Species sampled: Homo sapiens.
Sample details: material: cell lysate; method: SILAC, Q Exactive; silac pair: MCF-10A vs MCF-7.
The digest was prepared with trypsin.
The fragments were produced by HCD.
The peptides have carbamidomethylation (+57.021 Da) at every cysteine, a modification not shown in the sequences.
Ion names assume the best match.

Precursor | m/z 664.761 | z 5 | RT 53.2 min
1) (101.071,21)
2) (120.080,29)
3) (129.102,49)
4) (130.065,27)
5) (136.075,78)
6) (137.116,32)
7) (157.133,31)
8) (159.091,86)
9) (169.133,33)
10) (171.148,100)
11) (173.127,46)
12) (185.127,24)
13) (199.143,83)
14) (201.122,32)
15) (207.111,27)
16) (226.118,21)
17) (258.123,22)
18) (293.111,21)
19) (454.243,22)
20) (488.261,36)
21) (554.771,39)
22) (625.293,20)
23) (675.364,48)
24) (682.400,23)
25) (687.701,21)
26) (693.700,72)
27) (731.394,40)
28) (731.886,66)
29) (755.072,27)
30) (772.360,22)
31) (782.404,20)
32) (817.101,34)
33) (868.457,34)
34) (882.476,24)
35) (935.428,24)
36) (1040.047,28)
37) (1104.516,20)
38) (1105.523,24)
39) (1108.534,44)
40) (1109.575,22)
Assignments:
  682.40 y5
  731.89 y12^2
  488.26 y12^3
  782.40 y13^2 +T
  868.46 y15^2 +TA
  1040.05 y19^2
  693.70 y19^3
  731.39 y20^3 +I
  755.07 y21^3 +A
  817.10 y22^3 +W
  882.48 y24^3 +PV
  199.14 b2 +VV
  675.36 b6
  171.15 a2
  157.13 int LA-28
  185.13 int LA
  226.12 int PQ
  258.12 int WA
  293.11 int YE
  454.24 int PVWA
  101.07 immonium Q
  136.08 immonium Y
  159.09 immonium W
Match: VVLAYEPVWAIGTGKTATPQQAQEVHEKLR [probable, 90%]
Mods: none; Molecular formula: C150H239N41O44; Protein match: Triosephosphate isomerase (TPI1, P60174); Organism: Homo sapiens; Observed mass: 3318.769 Da; Residues the ladder does not order: L3-E6, P7-V8, G12-K15, T16-A17, P19-V25, H26-R30